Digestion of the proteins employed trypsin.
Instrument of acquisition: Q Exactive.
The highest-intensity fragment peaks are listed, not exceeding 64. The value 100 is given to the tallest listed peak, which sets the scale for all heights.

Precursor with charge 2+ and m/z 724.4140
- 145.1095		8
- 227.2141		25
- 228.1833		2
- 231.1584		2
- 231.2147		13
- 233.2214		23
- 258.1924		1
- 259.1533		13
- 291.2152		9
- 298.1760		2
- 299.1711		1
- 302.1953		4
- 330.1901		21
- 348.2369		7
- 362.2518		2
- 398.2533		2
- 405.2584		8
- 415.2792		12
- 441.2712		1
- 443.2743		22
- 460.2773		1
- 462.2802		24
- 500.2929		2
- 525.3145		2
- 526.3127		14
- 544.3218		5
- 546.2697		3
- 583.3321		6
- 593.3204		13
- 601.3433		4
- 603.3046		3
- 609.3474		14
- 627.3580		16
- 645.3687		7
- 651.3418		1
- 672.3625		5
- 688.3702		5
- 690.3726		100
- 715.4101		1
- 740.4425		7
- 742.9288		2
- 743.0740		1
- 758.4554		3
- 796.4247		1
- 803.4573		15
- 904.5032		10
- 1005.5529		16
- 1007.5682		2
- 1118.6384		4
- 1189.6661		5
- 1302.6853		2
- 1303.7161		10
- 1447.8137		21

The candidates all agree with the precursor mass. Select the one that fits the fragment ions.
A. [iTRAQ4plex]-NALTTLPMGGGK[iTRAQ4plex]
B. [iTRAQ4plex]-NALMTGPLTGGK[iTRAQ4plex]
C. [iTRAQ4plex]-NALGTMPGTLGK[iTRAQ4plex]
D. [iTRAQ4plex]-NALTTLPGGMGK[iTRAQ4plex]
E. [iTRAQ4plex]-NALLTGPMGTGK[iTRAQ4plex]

Candidate A, [iTRAQ4plex]-NALTTLPMGGGK[iTRAQ4plex].

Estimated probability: 99%
Ion assignments: {"whole tag": 145.1095, "a1": 231.1584, "b1": 259.1533, "y1": 291.2152, "a2": 302.1953, "b2": 330.1901, "y2": 348.2369, "y3": 405.2584, "a3": 415.2792, "b3": 443.2743, "y4": 462.2802, "b4-H2O": 526.3127, "b4": 544.3218, "y5": 593.3204, "b5-H2O": 627.3580, "b5": 645.3687, "y6": 690.3726, "p-H2O^2+": 715.4101, "b6-H2O": 740.4425, "b6": 758.4554, "y7": 803.4573, "y8": 904.5032, "y9": 1005.5529, "y10": 1118.6384, "y11": 1189.6661, "p": 1447.8137}